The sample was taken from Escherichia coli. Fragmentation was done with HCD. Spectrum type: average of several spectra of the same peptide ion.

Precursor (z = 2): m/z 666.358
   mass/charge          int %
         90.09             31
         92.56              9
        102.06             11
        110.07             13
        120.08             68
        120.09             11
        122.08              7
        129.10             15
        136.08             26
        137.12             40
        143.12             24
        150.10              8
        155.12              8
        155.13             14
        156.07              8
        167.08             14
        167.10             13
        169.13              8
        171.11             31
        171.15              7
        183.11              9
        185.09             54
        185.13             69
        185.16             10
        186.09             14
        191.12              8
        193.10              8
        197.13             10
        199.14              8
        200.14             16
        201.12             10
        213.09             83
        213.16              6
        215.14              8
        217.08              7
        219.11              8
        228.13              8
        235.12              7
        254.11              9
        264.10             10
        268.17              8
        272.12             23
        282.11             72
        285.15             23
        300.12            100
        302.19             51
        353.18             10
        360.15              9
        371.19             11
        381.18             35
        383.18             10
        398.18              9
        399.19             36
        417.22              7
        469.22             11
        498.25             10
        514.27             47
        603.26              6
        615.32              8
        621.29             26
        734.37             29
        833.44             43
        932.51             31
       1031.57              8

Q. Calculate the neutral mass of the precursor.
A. The m/z less the proton mass (1.00728), all multiplied by 2, is 1330.701 Da.

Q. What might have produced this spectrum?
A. VANLTAFTPDFK[+8.0142]
Est. probability: 0.99

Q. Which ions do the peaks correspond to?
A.
120.08 → imm. F
302.19 → y2
514.27 → y4
137.12 → y1-18
171.11 → b2
143.12 → a2
285.15 → b3
155.13 → y1
360.15 → internal-PDF
615.32 → y5
417.22 → y3

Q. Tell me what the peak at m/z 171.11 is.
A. The signal at m/z 171.11 is annotated b2: the first 2 residues (VA), charge 1+.

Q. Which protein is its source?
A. N-acetylglucosamine-6-phosphate deacetylase (nagA, P0AF18), residues 357 to 368.

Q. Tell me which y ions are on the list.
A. y1, y2, y3, y4 and y5.